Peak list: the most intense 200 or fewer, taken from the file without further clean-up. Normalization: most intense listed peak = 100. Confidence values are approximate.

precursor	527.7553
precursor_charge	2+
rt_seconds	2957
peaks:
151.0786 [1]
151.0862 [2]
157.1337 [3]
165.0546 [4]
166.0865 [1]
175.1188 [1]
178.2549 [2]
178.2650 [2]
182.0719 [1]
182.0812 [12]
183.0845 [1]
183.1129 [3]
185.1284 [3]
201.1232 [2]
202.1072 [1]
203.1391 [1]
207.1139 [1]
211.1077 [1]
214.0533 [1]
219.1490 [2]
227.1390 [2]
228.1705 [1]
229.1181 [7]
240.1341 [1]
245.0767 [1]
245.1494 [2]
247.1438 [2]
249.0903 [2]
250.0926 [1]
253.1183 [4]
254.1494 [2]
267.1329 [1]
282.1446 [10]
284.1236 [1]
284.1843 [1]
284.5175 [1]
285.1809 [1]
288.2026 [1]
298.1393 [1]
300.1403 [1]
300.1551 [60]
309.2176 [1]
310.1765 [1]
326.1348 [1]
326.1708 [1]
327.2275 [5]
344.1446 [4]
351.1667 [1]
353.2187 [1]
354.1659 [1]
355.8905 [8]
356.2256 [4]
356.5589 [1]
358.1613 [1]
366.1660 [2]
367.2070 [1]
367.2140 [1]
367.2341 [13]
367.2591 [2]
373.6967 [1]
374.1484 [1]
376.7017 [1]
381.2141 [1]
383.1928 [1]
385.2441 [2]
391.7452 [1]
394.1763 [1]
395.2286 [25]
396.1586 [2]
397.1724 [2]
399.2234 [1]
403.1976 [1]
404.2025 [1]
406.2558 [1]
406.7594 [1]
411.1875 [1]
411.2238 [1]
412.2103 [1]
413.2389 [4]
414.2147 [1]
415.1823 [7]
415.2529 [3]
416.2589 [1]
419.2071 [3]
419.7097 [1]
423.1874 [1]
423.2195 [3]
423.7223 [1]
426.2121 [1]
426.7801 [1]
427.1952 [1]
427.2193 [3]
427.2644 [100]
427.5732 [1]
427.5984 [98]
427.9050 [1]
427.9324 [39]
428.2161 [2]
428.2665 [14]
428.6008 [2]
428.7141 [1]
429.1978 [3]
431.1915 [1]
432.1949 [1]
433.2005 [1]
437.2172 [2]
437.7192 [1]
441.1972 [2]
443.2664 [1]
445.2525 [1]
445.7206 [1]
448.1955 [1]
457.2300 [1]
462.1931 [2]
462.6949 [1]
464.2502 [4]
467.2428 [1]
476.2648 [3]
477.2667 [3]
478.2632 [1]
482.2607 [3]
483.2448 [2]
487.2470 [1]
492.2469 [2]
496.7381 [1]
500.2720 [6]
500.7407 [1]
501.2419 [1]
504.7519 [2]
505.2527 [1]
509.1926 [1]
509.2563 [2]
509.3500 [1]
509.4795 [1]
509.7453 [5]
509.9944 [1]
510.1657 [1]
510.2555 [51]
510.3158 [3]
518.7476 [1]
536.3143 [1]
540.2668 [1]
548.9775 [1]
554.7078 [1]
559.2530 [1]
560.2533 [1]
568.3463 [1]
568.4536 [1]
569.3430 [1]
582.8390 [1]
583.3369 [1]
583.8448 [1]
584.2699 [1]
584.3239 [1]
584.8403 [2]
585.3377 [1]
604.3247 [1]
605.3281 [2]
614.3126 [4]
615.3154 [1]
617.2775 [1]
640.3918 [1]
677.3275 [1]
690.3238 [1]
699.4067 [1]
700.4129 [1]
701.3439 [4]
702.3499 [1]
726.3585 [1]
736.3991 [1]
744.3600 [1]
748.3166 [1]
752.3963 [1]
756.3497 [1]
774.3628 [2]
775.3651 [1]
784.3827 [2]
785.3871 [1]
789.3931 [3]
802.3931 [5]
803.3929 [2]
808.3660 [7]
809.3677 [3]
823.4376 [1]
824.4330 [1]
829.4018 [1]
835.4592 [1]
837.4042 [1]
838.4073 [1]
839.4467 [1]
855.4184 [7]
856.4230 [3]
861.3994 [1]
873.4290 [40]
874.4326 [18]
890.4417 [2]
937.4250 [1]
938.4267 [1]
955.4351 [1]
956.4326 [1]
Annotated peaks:
mz,ion
182.0812,y1
183.0845,y1 isotope
219.1490,a2
247.1438,b2
253.1183,y2
354.1659,y3
423.1874,y4-H2O
428.2161,b8-H2O++
428.7141,b8-H2O++ isotope
437.2172,b8++
437.7192,b8++ isotope
441.1972,y4
518.7476,parent-H2O++
540.2668,y5
614.3126,b5
615.3154,b5 isotope
677.3275,y6
701.3439,b6
702.3499,b6 isotope
784.3827,b7-H2O
785.3871,b7-H2O isotope
802.3931,b7
803.3929,b7 isotope
808.3660,y7
809.3677,y7 isotope
855.4184,b8-H2O
856.4230,b8-H2O isotope
873.4290,b8
874.4326,b8 isotope
937.4250,y8-H2O
938.4267,y8-H2O isotope
955.4351,y8
956.4326,y8 isotope
Interpretation: VFMHVSTAY - 0.99
Theoretical neutral mass: 1053.4954 Da; Share of listed intensity explained: 18%; Cleavages seen: 8 of 8; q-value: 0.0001; From protein: Fatty acyl-CoA reductase 1 (FAR1, Q8WVX9); Species: Homo sapiens; Order taken from the database: none

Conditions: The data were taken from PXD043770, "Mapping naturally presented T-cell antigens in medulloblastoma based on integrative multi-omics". The origin of the sample is Homo sapiens. Sample details: material: brain tumor tissue; clinical group: medulloblastoma; extract: HLA class I immunoprecipitation (W6/32). Which protease was used? None; the peptides were measured undigested. Instrument: Orbitrap Fusion Lumos, CID.